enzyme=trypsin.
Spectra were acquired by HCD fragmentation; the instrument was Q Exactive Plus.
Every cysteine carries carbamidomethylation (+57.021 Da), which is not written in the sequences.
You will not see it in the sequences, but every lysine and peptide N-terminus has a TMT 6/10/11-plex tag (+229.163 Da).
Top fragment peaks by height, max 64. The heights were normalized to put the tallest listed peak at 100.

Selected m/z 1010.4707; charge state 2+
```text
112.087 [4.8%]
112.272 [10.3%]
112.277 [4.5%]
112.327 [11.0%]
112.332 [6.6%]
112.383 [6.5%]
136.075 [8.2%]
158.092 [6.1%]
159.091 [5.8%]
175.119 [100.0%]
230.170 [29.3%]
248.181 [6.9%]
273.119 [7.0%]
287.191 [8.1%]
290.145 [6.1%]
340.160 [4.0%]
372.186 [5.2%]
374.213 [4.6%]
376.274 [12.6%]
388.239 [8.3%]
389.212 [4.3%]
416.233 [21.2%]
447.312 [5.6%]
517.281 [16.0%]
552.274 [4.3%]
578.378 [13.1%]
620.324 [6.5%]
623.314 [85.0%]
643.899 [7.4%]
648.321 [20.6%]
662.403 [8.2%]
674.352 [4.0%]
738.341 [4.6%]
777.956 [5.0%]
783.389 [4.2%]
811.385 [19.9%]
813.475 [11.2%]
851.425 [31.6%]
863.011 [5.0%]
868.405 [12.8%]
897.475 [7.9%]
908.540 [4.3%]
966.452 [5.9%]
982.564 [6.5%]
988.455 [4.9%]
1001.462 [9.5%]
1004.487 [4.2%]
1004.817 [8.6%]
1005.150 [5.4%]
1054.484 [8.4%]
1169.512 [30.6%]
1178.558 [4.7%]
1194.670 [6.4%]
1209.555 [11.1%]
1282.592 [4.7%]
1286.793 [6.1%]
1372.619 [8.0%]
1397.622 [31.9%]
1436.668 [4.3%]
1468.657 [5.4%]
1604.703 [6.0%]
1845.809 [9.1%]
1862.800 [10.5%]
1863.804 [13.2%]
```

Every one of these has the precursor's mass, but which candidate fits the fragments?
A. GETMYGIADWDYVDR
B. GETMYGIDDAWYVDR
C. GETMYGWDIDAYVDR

Choice C, GETMYGWDIDAYVDR. Matched b and y ions stand at 15 for A, 16 for B and 23 for C.

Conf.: 99%
Fragment assignments: y1 at 175.12 | y2 at 290.15 | y3 at 389.21 | y4 at 552.27 | y5 at 623.31 | y6 at 738.34 | y7 at 851.43 | y8 at 966.45 | y10 at 1209.56 | y11 at 1372.62 | y13 at 1604.70 | b1 at 287.19 | b2 at 416.23 | b3 at 517.28 | b4 at 648.32 | b5 at 811.39 | b6 at 868.41 | b7 at 1054.48 | b8 at 1169.51 | b9 at 1282.59 | b10 at 1397.62 | b11 at 1468.66 | b14 at 1845.81 | y1-NH3 at 158.09 | y2-NH3 at 273.12 | y3-NH3 at 372.19 | a2 at 388.24 | a4 at 620.32 | a5 at 783.39 | precursor-H2O^2 at 1001.46 | imm. R-NH3 at 112.09 | imm. Y at 136.08 | imm. W at 159.09 | tag ion at 230.17